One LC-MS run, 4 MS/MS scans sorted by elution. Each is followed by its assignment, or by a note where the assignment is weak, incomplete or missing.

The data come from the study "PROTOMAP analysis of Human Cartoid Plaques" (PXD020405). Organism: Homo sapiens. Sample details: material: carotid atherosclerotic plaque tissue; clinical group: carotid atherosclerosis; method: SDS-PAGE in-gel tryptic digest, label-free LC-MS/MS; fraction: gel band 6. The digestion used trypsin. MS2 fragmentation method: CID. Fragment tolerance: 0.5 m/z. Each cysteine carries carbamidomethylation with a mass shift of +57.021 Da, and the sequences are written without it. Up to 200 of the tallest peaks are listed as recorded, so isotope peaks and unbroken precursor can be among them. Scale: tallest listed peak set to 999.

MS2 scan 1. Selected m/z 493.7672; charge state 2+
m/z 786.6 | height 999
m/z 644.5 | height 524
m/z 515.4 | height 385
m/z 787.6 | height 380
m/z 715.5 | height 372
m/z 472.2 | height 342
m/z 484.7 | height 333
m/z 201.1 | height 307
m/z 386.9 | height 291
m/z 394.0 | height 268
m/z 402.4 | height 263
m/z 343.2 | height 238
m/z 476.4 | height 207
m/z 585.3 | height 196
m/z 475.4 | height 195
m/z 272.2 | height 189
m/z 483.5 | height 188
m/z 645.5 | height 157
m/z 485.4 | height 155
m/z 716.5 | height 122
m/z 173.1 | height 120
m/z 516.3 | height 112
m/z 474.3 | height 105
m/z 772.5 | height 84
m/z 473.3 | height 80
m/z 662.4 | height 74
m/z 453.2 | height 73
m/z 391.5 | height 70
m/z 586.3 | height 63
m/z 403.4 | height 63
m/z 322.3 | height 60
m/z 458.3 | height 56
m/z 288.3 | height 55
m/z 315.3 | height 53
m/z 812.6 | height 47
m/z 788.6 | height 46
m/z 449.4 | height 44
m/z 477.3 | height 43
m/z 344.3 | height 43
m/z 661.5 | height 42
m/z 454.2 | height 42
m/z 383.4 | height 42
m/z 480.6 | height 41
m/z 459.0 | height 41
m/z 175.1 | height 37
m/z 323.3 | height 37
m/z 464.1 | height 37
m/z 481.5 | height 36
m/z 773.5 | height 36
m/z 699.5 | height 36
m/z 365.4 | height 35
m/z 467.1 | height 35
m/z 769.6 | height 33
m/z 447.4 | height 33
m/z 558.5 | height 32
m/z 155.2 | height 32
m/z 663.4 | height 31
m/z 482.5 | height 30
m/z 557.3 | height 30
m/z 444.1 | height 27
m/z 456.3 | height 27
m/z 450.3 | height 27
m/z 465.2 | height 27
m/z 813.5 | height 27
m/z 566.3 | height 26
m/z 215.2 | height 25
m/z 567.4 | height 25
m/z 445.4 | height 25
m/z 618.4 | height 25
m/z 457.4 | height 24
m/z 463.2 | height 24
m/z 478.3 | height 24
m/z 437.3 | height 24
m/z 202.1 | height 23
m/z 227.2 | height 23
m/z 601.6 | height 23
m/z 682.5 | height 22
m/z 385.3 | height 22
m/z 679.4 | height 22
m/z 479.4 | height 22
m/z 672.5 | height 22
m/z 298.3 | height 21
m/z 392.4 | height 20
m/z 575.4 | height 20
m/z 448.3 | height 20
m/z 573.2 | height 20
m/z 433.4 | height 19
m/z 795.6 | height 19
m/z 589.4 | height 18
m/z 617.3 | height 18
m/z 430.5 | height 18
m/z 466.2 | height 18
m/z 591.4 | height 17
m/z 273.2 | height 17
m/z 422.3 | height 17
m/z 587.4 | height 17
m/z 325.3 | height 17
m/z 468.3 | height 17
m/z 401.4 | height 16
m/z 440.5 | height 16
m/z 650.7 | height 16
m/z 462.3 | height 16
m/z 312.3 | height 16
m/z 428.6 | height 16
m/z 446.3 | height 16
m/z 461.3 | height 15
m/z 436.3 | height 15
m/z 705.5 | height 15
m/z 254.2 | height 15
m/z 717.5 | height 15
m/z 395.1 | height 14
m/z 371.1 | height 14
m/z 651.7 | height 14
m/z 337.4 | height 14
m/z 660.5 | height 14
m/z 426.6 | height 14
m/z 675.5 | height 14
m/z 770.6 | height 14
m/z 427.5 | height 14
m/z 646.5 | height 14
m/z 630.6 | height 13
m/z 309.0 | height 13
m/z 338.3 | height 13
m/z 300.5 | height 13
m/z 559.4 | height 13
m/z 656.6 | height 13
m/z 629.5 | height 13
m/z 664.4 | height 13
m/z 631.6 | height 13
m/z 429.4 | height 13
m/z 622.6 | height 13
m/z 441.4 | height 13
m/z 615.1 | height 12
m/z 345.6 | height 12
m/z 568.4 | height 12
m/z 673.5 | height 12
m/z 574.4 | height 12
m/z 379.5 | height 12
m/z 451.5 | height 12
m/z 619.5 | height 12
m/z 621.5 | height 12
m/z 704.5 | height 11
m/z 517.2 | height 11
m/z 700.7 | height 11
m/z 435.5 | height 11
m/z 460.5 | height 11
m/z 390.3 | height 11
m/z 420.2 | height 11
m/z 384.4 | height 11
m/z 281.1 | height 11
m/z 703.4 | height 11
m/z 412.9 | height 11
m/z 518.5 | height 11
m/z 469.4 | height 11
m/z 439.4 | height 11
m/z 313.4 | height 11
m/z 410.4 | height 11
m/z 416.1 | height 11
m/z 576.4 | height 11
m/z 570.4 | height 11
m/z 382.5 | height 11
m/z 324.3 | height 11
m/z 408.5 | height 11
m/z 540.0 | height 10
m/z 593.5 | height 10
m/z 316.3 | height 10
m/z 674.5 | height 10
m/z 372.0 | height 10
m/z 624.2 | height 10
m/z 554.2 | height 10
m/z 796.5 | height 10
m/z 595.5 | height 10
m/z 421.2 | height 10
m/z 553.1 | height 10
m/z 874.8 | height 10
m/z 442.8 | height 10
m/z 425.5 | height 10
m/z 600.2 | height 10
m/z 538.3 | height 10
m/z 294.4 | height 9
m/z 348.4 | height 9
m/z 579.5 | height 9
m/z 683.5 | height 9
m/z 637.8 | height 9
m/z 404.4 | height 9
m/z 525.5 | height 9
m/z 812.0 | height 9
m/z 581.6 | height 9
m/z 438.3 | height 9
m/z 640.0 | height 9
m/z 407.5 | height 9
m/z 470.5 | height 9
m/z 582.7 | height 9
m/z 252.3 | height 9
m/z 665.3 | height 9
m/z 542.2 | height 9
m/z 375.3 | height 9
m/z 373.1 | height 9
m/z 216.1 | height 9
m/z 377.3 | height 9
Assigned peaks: 175.1 [y(1) +R], 288.3 [y(2) +L], 402.4 [y(4) +GG], 515.4 [y(5) +L], 644.5 [y(6) +Q[+0.9840]], 715.5 [y(7) +A], 272.2 [b(3) +AAE], 343.2 [b(4) +A], 472.2 [b(5) +Q[+0.9840]], 585.3 [b(6) +L], 699.5 [b(8) +GG], 812.6 [b(9) +L], 385.3 [y(4)-NH3], 315.3 [a(4)], 484.7 [precursor-H2O²⁺], 403.4 [y(4) 13C], 473.3 [b(5) 13C], 516.3 [y(5) 13C], 586.3 [b(6) 13C], 645.5 [y(6) 13C], 700.7 [b(8) 13C], 716.5 [y(7) 13C], 813.5 [b(9) 13C]
Putative peptide: AAEAQ[+0.9840]LGGLR 85%; else AEAAQ[+0.9840]LGGLR 15%
The peaks leave doubt about the order of one residue pair.
Explained intensity: 37%
Protein: Rootletin (CROCC, Q5TZA2)
Protein's organism: Homo sapiens
Observed mass: 985.520 Da

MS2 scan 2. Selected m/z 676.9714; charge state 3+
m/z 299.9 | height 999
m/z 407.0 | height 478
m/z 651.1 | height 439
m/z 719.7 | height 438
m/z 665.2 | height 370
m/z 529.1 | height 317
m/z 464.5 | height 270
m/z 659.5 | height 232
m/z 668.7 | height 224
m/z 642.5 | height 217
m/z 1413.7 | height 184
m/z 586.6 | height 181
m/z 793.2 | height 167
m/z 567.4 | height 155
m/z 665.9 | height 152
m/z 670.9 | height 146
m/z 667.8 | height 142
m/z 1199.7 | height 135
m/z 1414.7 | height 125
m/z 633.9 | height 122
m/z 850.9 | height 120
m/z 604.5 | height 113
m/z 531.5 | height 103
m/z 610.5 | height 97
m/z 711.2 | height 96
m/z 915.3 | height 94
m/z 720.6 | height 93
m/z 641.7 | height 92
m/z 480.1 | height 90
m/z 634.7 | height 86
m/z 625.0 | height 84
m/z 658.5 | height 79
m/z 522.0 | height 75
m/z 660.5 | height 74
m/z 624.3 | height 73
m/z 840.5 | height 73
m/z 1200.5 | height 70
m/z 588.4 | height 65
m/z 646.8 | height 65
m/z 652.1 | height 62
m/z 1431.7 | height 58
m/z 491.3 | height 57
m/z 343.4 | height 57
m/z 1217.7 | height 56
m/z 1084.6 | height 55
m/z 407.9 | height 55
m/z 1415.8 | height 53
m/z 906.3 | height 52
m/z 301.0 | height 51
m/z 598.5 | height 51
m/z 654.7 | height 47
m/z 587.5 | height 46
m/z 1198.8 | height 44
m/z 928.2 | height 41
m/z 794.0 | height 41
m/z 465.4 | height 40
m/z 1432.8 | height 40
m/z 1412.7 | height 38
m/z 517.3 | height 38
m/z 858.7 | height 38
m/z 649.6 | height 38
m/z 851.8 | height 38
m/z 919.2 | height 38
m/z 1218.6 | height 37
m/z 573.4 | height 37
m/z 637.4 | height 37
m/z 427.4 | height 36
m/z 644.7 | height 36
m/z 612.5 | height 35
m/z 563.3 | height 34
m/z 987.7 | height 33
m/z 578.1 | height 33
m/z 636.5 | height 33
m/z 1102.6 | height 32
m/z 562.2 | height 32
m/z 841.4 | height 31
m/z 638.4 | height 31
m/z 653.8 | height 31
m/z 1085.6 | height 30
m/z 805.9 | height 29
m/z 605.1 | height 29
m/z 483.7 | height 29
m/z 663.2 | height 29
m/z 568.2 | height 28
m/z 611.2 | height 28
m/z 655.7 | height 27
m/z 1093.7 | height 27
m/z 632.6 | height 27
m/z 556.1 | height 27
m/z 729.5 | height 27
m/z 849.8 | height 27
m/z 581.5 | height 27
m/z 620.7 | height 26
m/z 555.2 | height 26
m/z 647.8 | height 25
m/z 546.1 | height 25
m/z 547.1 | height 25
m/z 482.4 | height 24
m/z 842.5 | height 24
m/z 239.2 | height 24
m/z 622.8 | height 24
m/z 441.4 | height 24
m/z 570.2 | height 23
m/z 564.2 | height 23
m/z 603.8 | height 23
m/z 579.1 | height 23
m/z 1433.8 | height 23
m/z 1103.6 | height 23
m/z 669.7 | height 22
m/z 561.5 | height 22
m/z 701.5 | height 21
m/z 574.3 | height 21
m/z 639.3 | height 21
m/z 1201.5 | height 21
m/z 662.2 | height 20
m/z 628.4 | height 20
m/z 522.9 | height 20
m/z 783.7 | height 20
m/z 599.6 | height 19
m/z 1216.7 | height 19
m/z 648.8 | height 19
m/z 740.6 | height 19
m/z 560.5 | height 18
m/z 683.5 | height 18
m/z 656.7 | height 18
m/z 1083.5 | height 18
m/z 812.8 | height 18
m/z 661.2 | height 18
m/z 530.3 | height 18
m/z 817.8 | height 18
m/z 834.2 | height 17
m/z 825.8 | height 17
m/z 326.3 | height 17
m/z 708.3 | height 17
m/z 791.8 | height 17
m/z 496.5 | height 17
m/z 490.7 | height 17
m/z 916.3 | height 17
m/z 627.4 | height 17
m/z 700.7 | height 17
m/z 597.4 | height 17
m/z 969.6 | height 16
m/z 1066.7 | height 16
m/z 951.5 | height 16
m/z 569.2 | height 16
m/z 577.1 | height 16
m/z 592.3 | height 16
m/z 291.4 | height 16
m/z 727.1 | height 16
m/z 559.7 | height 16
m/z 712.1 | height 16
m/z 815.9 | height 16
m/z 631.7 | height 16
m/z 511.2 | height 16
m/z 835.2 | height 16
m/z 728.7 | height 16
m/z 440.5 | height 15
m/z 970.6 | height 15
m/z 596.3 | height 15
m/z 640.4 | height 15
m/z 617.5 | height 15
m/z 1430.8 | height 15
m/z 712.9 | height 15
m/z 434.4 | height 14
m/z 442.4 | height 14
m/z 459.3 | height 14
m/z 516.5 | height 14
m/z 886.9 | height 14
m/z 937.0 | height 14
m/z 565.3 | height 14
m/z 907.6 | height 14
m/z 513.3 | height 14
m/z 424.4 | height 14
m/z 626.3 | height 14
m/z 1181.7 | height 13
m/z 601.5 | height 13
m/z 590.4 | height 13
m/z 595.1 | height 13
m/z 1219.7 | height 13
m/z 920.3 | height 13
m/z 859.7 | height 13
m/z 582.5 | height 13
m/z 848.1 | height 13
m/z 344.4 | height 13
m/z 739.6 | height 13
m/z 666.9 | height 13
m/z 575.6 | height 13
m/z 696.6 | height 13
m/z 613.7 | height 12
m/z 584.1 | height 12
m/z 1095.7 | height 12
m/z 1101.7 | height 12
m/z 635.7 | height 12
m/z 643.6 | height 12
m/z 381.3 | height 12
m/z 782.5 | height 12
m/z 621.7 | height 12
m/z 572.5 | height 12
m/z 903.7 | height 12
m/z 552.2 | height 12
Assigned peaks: 598.5 [y(5)], 299.9 [y(5)²⁺], 407.0 [y(7)²⁺ +VD], 464.5 [y(8)²⁺ +D], 586.6 [y(10)²⁺ +ED], 651.1 [y(11)²⁺ +E], 719.7 [y(12)²⁺ +H], 480.1 [y(12)³⁺], 793.2 [y(13)²⁺ +F], 529.1 [y(13)³⁺], 850.9 [y(14)²⁺ +N[+0.9840]], 567.4 [y(14)³⁺], 915.3 [y(15)²⁺ +E], 610.5 [y(15)³⁺], 711.2 [b(6)-H2O], 599.6 [y(5) 13C], 712.1 [b(6)-H2O 13C]
Putative peptide: EAEN[+0.9840]FHEEDDVDVRPAR 70%
Observed mass: 2027.892 Da

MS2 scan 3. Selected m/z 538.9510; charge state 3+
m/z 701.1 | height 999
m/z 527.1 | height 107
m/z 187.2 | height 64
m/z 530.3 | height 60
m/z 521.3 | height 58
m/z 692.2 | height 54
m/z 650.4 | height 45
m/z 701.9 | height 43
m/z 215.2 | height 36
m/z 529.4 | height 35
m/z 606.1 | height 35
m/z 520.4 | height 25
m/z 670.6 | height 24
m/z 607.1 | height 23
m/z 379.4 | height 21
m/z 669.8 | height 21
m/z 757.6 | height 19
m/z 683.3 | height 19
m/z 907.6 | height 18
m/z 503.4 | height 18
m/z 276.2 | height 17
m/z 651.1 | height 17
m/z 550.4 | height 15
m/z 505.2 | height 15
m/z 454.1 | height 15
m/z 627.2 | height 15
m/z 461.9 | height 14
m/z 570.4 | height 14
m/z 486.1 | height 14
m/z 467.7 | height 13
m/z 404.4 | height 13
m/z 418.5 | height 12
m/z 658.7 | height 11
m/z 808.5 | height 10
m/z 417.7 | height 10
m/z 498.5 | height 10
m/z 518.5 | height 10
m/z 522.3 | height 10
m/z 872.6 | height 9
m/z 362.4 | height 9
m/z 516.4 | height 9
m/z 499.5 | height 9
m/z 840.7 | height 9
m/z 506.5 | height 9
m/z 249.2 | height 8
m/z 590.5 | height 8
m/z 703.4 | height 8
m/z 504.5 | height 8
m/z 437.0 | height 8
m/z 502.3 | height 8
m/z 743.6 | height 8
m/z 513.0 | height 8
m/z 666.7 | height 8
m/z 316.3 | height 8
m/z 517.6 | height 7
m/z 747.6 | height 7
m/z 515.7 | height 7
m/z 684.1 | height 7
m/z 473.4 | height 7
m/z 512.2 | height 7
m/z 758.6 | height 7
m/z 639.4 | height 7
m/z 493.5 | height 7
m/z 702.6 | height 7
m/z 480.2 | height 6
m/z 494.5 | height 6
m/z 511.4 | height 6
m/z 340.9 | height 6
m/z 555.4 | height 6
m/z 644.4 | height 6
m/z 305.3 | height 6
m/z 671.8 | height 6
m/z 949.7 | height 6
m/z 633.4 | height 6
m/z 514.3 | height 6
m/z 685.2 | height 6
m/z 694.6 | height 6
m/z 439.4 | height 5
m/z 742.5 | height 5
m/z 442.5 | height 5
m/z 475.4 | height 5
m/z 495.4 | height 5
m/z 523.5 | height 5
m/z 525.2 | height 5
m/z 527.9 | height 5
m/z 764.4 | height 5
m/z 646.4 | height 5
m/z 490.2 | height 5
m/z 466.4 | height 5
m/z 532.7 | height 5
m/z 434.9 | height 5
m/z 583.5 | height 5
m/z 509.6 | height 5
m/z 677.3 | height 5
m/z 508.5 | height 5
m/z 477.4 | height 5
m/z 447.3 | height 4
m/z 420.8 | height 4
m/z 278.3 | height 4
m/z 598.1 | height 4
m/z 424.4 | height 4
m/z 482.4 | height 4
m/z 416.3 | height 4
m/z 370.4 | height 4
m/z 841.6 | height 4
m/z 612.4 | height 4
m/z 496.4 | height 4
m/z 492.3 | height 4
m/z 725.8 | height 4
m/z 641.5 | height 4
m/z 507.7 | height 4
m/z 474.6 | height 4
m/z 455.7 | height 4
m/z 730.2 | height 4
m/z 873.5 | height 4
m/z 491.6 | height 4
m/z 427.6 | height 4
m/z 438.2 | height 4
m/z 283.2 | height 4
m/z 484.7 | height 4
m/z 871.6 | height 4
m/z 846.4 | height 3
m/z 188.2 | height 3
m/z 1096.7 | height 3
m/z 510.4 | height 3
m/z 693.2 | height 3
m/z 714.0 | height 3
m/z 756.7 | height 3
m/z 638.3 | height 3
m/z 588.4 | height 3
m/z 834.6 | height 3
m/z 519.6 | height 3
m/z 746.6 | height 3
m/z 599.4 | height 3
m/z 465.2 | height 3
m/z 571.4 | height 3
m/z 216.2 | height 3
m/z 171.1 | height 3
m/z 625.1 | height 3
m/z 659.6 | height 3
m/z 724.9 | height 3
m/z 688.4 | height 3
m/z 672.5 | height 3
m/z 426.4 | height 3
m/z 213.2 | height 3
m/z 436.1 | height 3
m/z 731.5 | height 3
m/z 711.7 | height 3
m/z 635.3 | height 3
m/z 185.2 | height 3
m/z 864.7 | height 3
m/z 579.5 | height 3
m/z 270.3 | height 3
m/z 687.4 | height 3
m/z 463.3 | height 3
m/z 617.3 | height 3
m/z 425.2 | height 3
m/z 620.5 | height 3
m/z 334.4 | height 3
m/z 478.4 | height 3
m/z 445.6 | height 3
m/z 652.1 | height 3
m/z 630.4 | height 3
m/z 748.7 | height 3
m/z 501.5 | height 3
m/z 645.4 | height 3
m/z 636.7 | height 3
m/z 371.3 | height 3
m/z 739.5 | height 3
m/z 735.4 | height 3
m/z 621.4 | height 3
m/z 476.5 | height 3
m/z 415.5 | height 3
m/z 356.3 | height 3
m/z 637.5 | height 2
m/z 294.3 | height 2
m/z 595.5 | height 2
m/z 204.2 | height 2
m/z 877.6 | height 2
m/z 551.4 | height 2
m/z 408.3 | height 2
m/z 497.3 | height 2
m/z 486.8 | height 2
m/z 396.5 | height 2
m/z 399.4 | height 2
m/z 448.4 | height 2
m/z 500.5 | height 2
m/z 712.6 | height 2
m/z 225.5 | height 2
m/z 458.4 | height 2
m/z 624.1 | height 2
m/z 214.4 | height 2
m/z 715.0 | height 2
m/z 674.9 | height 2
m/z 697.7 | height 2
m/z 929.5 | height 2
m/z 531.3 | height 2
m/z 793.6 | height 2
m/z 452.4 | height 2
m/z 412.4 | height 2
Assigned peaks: 670.6 [y(6)], 379.4 [y(7)²⁺ +S], 650.4 [y(12)²⁺], 701.1 [y(13)²⁺ +T], 215.2 [b(2) +TI], 692.2 [y(13)-H2O²⁺], 671.8 [y(6) 13C]
Putative peptide: TITSLNLDSN[+0.9840]HITGK 80%; else TITSLN[+0.9840]LDSNHITGK 10%
These differ only in where the modification sits.
Protein: Leiomodin-1 (LMOD1, P29536)
Protein's organism: Homo sapiens
Observed mass: 1613.831 Da

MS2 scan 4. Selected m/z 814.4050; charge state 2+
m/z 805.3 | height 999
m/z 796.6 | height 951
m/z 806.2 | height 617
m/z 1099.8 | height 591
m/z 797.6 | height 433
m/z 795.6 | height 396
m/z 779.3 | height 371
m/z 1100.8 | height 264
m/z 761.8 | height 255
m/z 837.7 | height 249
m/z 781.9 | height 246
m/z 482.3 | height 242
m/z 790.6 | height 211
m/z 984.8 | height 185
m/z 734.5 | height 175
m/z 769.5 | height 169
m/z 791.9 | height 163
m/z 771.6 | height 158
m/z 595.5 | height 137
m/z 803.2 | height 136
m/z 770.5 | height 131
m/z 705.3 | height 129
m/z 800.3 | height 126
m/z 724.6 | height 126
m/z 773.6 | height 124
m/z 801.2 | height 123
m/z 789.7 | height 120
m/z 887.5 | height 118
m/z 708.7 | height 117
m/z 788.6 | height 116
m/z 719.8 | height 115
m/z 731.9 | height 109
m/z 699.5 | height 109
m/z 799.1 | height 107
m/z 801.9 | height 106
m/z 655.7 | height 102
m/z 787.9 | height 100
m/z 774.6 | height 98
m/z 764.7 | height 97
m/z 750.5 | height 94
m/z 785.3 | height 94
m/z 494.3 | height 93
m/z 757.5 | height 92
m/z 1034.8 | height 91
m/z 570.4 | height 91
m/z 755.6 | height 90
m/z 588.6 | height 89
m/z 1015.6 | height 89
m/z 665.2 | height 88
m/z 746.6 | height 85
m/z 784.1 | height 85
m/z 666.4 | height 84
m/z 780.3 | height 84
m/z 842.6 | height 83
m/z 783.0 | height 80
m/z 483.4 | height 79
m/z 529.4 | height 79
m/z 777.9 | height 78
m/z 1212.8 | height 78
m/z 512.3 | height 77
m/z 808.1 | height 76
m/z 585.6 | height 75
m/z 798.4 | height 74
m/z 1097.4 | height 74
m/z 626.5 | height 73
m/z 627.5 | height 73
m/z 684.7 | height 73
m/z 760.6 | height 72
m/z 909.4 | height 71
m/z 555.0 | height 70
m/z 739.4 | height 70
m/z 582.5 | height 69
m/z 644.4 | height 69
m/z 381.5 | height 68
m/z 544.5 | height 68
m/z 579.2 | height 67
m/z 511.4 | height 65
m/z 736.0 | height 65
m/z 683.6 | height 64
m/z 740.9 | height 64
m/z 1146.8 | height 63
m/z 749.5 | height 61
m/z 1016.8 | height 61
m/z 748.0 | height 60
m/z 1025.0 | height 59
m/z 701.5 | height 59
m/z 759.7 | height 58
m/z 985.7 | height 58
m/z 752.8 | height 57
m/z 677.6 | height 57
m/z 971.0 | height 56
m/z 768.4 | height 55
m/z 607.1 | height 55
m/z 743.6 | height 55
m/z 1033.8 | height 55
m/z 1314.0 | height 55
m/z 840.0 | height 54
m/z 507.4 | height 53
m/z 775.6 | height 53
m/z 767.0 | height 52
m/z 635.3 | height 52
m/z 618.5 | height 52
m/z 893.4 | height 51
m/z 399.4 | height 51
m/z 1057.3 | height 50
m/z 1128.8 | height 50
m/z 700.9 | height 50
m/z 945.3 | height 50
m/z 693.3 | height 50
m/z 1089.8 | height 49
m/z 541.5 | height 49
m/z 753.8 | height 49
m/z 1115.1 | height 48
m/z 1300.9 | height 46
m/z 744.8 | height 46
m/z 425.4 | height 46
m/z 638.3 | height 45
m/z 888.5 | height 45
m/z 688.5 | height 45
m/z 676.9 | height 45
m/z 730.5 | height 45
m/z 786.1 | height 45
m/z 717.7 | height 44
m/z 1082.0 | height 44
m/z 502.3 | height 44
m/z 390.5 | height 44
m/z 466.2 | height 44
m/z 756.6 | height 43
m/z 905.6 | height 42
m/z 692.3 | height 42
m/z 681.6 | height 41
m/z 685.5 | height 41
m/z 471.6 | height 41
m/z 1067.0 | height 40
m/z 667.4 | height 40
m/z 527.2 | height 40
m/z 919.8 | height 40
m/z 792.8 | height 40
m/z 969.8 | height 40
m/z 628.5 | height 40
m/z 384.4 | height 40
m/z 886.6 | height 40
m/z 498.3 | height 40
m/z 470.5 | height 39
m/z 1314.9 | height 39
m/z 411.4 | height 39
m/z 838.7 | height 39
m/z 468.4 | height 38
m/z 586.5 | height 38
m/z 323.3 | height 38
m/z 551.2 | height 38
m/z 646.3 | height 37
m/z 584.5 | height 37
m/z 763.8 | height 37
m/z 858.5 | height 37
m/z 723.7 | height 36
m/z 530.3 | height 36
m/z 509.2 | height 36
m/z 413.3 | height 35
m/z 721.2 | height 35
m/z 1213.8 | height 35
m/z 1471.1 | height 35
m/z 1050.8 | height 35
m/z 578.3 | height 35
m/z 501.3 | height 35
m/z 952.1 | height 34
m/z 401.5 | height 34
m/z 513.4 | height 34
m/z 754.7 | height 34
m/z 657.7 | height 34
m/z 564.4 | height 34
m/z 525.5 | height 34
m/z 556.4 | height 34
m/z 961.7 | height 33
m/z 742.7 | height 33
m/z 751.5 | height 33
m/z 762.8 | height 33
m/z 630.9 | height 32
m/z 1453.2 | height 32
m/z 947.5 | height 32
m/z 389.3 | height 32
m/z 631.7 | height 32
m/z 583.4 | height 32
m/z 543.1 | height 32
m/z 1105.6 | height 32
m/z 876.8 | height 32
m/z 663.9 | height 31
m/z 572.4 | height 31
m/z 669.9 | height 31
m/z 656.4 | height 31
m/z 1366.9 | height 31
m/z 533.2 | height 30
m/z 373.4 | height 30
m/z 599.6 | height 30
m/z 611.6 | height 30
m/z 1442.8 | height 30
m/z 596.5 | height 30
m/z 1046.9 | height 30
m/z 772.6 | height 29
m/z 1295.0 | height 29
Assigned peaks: 425.4 [y(3) +YSR], 482.3 [y(4) +G], 595.5 [y(5) +I], 724.6 [y(6) +E], 837.7 [y(7) +L], 984.8 [y(8) +F], 1099.8 [y(9) +N[+0.9840]], 1212.8 [y(10) +L], 750.5 [y(13)²⁺ +GET], 529.4 [b(5)], 644.4 [b(6) +N[+0.9840]], 1033.8 [b(9) +FLE], 1146.8 [b(10) +I], 1366.9 [b(12) +GY], 399.4 [b(4)-NH3], 626.5 [b(6)-H2O], 773.6 [b(7)-H2O], 886.6 [b(8)-H2O], 887.5 [b(8)-NH3], 805.3 [precursor-H2O²⁺], 483.4 [y(4) 13C], 530.3 [b(5) 13C], 596.5 [y(5) 13C], 838.7 [y(7) 13C], 888.5 [b(8)-NH3 13C], 985.7 [y(8) 13C], 1100.8 [y(9) 13C], 1213.8 [y(10) 13C]
Putative peptide: QGETLN[+0.9840]FLEIGYSR 99%
Explained intensity: 23%
Protein: Extracellular matrix protein 1 (ECM1, Q16610)
Protein's organism: Homo sapiens
Observed mass: 1626.795 Da